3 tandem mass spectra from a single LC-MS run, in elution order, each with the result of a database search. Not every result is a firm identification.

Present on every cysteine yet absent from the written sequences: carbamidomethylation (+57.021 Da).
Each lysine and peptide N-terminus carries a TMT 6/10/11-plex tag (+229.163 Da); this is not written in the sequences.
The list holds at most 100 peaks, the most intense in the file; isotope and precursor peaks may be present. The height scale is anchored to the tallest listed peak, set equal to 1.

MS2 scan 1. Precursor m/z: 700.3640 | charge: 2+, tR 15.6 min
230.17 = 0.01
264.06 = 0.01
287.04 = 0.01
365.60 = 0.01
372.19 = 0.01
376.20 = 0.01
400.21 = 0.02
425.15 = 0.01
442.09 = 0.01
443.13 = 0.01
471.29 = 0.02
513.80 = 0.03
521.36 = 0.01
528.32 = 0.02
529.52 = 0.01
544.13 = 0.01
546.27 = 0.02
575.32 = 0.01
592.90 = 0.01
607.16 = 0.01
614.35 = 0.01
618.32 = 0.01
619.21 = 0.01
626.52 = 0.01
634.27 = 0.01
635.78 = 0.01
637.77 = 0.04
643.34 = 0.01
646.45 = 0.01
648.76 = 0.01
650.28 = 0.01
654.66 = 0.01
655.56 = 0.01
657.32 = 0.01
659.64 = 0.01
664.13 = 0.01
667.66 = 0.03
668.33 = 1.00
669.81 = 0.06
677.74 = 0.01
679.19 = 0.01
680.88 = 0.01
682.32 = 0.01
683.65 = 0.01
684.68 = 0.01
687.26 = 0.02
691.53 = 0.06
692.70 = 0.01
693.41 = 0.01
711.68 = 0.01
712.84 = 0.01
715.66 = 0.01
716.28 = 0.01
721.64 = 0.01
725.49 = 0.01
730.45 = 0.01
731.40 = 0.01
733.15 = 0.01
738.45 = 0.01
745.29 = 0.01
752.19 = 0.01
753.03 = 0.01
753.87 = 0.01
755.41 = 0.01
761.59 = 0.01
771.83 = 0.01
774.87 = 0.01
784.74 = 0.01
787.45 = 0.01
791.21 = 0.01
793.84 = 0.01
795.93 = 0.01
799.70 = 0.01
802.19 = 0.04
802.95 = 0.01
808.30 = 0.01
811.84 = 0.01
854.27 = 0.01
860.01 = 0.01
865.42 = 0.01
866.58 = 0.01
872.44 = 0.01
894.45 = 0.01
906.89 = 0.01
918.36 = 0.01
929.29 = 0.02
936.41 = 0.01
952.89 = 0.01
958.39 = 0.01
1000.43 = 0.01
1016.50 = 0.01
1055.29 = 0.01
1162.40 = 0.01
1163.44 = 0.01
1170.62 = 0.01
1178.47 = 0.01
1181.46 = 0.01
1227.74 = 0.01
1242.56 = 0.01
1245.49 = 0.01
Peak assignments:
400.21  b_2+
528.32  b_4+
691.53  p-H2O++
929.29  y_9+
Suggested sequence: GLAGP(ox)P(ox)GM(ox)P(ox)GPR (speculative, 35%)

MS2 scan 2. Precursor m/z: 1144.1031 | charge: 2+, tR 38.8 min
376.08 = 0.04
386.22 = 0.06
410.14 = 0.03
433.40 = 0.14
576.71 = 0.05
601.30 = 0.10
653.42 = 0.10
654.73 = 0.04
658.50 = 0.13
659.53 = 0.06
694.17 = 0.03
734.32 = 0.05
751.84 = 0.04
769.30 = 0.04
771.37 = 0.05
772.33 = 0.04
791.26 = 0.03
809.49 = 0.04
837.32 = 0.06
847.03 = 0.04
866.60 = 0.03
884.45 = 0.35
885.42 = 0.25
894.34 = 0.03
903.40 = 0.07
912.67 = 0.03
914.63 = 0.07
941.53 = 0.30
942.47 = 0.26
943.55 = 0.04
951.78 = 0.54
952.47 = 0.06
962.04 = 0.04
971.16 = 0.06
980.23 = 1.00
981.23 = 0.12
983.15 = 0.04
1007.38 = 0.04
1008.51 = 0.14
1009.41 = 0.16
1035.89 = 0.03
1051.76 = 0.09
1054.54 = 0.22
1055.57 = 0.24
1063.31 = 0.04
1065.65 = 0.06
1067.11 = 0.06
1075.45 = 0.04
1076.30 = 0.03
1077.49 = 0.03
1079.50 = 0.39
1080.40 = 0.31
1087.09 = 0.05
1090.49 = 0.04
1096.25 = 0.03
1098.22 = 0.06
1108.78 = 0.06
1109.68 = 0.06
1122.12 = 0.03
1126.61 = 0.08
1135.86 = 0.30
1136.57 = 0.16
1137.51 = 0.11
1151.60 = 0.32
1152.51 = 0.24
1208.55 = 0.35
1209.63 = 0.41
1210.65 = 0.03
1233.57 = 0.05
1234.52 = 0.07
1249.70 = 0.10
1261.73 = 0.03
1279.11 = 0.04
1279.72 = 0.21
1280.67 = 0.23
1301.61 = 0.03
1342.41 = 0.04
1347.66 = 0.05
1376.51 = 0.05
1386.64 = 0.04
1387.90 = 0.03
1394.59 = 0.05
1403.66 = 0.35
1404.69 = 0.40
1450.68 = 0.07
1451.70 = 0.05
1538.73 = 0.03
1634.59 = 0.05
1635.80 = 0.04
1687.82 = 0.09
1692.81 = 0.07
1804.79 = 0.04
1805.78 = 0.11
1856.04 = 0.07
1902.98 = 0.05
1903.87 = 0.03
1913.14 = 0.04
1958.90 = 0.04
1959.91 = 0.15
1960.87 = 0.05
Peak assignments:
386.22  b_2+
433.40  y_2+
601.30  y_4+
653.42  b_5+
658.50  y_5+
659.53  y_5+ isotope
771.37  y_6+
809.49  a_7+
884.45  y_7+
885.42  y_7+ isotope
941.53  y_8+
951.78  y_19++
980.23  y_20++
1008.51  b_9+
1054.54  y_9+
1079.50  b_10+
1080.40  b_10+ isotope
1135.86  p-NH3++
1136.57  b_11+
1137.51  b_11+ isotope
1151.60  y_10+
1152.51  y_10+ isotope
1208.55  y_11+
1233.57  b_12+
1279.72  y_12+
1386.64  b_14-NH3+
1403.66  b_14+
1450.68  y_14+
1451.70  y_14+ isotope
1804.79  y_18+
1958.90  y_20+
Suggested sequence: VGPP(ox)GPSGNAGPP(ox)GP(ox)P(ox)GPAGK (fair, 70%)

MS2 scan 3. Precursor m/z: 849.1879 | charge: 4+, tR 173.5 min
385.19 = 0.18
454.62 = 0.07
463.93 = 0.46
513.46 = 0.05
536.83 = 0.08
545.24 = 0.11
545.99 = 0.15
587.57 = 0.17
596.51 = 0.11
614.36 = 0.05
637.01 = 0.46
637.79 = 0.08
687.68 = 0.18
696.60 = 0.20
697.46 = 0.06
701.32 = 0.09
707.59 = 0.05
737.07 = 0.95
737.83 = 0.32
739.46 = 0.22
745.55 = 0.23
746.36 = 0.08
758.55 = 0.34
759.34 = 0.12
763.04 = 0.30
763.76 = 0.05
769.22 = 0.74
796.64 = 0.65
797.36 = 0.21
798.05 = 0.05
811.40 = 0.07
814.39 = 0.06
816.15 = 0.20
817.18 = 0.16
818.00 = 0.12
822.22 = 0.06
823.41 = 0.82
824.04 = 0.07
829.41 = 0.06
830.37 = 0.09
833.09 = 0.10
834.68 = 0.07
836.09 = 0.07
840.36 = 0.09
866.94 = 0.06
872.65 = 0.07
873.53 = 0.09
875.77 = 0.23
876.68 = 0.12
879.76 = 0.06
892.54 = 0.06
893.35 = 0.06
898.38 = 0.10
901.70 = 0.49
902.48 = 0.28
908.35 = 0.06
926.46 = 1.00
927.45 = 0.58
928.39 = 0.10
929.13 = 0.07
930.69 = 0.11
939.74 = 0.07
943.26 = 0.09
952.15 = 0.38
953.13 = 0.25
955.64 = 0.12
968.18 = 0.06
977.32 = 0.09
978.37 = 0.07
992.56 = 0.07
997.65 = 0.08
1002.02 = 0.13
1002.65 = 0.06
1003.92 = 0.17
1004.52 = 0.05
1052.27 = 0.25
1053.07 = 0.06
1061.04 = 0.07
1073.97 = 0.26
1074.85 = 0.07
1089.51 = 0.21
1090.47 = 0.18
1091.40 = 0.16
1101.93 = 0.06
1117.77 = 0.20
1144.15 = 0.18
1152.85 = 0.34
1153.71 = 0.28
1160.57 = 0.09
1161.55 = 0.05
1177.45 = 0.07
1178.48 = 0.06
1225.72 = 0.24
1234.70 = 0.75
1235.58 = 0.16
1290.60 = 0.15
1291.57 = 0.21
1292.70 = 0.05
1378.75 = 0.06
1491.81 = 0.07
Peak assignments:
385.19  y_3+
463.93  y_9++
513.46  y_4+
545.24  y_10++
614.36  y_5+
701.32  y_6+
758.55  y_7+ or y_15++
811.40  y_8-H2O+
829.41  y_8+
866.94  b_16-H2O++
875.77  b_16++
901.70  y_18++
926.46  y_9+
927.45  y_9+ isotope
952.15  y_19++
1002.02  y_20++
1003.92  b_19++
1052.27  y_21++ or b_20-H2O++
1061.04  b_20++
1089.51  y_10+
1090.47  y_10+ isotope
1117.77  b_21++
1160.57  y_11+
1161.55  y_11+ isotope
1225.72  b_23-H2O++
1234.70  b_23++
1291.57  b_11+
1292.70  b_11+ isotope
1491.81  b_13+
Suggested sequence: ASN(deam)GMEASITVTVTGTQGANLAYPAGSTQPIR (good, 90%)
Error: +4.1 ppm
Order taken from the database: A1-V11, G15-T16, Q17-A19, A25-G26, P30-R32

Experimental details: Species: Homo sapiens. The study engineers an Fc-based transport vehicle binding CD98hc (SLC3A2) to carry antibodies across the blood-brain barrier, and characterises its kinetics and biodistribution in knock-in mice and cynomolgus monkeys. These runs are TMT-multiplexed proteomics of isolated brain vessels (capillaries), likely used to profile membrane transporter targets such as CD98hc at the blood-brain barrier. The runs are two TMT sets, each split into 8 high-pH fractions. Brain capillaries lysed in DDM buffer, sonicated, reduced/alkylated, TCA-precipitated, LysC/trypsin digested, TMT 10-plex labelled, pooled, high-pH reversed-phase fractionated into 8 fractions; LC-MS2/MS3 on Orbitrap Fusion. Digest: trypsin. Precursors were fragmented using CID; instrument: Orbitrap Fusion. Fragments were measured at unit resolution, so match them within 0.5 m/z.